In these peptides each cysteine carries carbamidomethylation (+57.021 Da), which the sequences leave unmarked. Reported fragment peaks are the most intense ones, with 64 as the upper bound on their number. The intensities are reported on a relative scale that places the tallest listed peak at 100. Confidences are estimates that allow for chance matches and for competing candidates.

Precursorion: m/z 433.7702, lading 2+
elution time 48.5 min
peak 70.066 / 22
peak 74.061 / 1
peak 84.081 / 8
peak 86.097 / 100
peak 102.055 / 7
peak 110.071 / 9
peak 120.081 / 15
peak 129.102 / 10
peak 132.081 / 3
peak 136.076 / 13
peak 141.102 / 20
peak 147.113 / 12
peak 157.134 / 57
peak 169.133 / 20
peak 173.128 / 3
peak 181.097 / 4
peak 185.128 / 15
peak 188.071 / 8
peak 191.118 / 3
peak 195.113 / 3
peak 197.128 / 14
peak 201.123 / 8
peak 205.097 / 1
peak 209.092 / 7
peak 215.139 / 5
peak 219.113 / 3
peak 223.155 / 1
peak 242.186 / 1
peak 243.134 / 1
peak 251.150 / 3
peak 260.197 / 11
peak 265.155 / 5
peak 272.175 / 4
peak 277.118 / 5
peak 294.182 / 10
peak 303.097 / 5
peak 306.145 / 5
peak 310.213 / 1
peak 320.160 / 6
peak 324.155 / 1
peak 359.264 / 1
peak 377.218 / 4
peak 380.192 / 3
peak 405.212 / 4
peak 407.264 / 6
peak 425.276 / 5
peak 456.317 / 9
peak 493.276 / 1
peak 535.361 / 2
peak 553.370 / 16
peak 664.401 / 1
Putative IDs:
1. ALEPPVIK, confident
Calculated monoisotopic mass: 865.5273 Da | Precursor error: -1.7 ppm | Matched intensity: 70% | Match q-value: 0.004 | Protein: Cell division control protein 42 (CDC42, P19073) | Residues: 176-183 | Cleavage: one end was not made by the enzyme
Assignments:
- y1, 147.113
- y2, 260.197
- y3, 359.264
- y4, 456.317
- y5, 553.370
- b2, 185.128
- y1-H2O, 129.102
- y2-H2O, 242.186
- y6-H2O, 664.401
- a2, 157.134
- internal PV-CO, 169.133
- internal PP, 195.113
- internal PV, 197.128
- internal LE-CO, 215.139
- internal LE, 243.134
- internal PPV, 294.182
- internal EPP-H2O, 306.145
- internal PVI, 310.213
- internal EPP, 324.155
- internal PPVI, 407.264
- imm P, 70.066
- imm K-NH3, 84.081
- imm L/I, 86.097
- imm E, 102.055

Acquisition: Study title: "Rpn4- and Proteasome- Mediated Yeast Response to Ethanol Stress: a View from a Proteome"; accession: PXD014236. Organism(s): Saccharomyces cerevisiae. Sample details: medium: YPD. Enzyme used for proteolysis: trypsin. Acquired on Q Exactive HF.